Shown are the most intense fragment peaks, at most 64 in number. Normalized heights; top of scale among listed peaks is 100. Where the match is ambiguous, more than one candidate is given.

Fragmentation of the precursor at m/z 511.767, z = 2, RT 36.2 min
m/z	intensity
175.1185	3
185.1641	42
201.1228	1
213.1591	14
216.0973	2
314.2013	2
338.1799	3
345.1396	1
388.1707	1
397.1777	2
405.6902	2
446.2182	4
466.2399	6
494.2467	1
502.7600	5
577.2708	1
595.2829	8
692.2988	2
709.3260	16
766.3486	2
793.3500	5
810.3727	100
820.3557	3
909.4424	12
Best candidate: LVTNEQYR - 99%
Elemental formula: C44H71N13O15 | Calculated mass: 1021.5193 Da | Intensity explained: 96% | Bonds covered: 7 of 7 | Precursor neutral mass: 1021.519 Da
Fragment ions: {"175.1185": "y1", "185.1641": "a2", "201.1228": "int. VT", "213.1591": "b2", "216.0973": "int. TN", "338.1799": "y2", "345.1396": "int. TNE", "397.1777": "y6-17^2", "405.6902": "y6^2", "446.2182": "y7-18^2", "466.2399": "y3", "502.7600": "precursor-18^2", "577.2708": "y4-18", "595.2829": "y4", "692.2988": "y5-17", "709.3260": "y5", "793.3500": "y6-17", "810.3727": "y6", "909.4424": "y7"}

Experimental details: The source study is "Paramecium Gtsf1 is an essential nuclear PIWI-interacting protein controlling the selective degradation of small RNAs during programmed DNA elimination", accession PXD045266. Material from Paramecium triaurelia was analysed. Sample conditions: strain: 51; material: whole cells; time: about 1.5 h before onset of autogamy; extract: anti-FLAG immunoprecipitation. Digestion enzyme: trypsin. Instrument used: LTQ Orbitrap Elite.